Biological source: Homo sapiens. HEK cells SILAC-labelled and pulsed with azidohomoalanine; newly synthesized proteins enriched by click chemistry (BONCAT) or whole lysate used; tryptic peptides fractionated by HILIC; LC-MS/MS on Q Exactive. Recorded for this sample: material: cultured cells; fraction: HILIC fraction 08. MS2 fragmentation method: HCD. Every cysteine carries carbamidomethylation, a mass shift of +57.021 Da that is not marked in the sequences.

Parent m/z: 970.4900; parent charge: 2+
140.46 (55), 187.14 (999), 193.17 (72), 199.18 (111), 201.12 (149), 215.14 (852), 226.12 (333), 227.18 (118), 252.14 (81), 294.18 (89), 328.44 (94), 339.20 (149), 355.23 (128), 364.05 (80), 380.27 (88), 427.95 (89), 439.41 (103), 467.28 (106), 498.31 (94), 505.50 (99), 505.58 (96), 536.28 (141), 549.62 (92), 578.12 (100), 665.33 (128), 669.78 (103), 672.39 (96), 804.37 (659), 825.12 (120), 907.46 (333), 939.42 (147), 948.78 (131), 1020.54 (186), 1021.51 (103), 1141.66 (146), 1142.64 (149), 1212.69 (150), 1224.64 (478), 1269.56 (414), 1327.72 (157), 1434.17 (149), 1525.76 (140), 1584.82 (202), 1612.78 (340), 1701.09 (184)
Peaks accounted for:
294.18  y2
536.28  y4
665.33  y5
907.46  y7
1020.54  y8
1224.64  y10
1525.76  y13
1612.78  y14
215.14  b2
187.14  a2
199.18  int(IL-CO)
201.12  int(LS)
227.18  int(IL)
Call: TILSGDQ[Deamidated]GFLELENQFK, 0.95
Calculated monoisotopic mass: 1938.9575 Da
Precursor error: +4.1 ppm
Backbone bonds with an ion: 9 of 16
Protein: E3 SUMO-protein ligase ZNF451 (ZNF451, Q9Y4E5)
Measured neutral mass: 1938.965 Da
Order not shown by the fragments: T1-I2, G5-Q7, G8-F9, E11-L12, N14-Q15, F16-K17